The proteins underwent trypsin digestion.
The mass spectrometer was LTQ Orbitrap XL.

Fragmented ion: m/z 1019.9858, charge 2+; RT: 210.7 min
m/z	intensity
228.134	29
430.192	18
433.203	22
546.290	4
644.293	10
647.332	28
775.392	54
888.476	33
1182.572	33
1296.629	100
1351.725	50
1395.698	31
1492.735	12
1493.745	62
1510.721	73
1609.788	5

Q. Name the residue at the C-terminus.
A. Glutamate, written E.

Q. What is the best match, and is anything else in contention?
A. LNSDVDVNYMIQTLREE - 99%

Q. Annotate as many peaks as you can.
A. 433.203 is y3, 546.290 is y4, 647.332 is y5, 775.392 is y6, 888.476 is y7, 1182.572 is y9, 1296.629 is y10, 1395.698 is y11, 1510.721 is y12, 1609.788 is y13, 228.134 is b2, 430.192 is b4, 644.293 is b6, 1492.735 is y12-18

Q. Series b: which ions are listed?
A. b2, b4 and b6.

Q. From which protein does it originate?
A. Ubiquinone biosynthesis O-methyltransferase (ubiG, Q88M10), residues 216 to 232.